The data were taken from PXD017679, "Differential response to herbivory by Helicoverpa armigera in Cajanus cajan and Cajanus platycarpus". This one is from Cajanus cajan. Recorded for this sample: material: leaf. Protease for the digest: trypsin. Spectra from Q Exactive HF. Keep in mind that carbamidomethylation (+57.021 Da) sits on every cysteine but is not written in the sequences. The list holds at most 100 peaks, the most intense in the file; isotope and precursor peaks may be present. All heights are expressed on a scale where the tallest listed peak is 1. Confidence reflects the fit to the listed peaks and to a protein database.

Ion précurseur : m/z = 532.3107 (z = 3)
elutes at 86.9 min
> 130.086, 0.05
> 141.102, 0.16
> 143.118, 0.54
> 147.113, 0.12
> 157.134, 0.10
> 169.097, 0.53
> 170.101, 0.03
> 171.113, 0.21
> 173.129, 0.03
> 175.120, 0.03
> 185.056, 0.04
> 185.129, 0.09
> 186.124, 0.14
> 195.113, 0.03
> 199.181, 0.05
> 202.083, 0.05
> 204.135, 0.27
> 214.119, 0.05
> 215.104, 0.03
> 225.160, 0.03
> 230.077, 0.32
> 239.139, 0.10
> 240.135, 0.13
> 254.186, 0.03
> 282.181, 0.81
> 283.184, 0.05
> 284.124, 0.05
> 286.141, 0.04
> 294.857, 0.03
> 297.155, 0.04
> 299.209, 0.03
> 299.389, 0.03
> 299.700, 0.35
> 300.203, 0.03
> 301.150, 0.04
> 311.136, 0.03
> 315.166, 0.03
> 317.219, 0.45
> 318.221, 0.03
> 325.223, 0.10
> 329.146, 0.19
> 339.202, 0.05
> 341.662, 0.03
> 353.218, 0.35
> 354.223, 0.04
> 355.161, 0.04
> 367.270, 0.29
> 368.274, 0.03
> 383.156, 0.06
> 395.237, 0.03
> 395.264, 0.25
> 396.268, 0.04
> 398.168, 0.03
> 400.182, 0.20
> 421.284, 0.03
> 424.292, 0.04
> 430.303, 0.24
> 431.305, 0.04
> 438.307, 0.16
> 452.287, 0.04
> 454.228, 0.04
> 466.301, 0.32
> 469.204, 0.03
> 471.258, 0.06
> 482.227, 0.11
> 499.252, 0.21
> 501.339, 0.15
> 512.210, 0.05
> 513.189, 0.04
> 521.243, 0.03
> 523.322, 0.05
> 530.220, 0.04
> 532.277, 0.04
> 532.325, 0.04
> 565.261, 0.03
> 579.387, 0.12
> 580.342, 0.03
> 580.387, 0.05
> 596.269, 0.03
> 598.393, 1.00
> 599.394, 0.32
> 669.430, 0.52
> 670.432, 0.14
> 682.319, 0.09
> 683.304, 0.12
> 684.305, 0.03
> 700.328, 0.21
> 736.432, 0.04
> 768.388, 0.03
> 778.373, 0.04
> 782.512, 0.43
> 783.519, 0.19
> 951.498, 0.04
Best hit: AVDNVNSIIAPALIGK [secure]
Modifications: none | Molecular formula: C71H123N19O22 | Precursor error: +0.8 ppm | Intensity explained: 80% | Bond coverage: 13 of 15 | Taxon: Cajanus cajan | Residues the ladder does not order: A1-V2, N6-S7
Matched peaks: 147.113: y1, 204.135: y2, 317.219: y3, 430.303: y4, 501.339: y5, 598.393: y6, 299.700: y6++, 669.430: y7, 782.512: y8, 171.113: b2, 286.141: b3, 400.182: b4, 499.252: b5, 700.328: b7, 130.086: y1-NH3, 186.124: y2-H2O, 299.209: y3-H2O, 383.156: b4-NH3, 482.227: b5-NH3, 596.269: b6-NH3, 682.319: b7-H2O, 683.304: b7-NH3, 143.118: a2, 471.258: a5, 141.102: int(AP-CO), 157.134: int(IA-CO), 169.097: int(AP), 185.129: int(IA), 202.083: int(NS), 214.119: int(NV), 215.104: int(VD), 230.077: int(DN), 240.135: int(APA), 282.181: int(IAP), 297.155: int(NSI-H2O), 301.150: int(VNS), 315.166: int(NSI), 329.146: int(VDN), 353.218: int(IAPA), 395.264: int(IIAP), 452.287: int(PALIG), 170.101: int(AP) 13C, 283.184: int(IAP) 13C, 300.203: y6++ 13C, 318.221: y3 13C, 354.223: int(IAPA) 13C, 396.268: int(IIAP) 13C, 431.305: y4 13C, 599.394: y6 13C, 670.432: y7 13C, 684.305: b7-NH3 13C, 783.519: y8 13C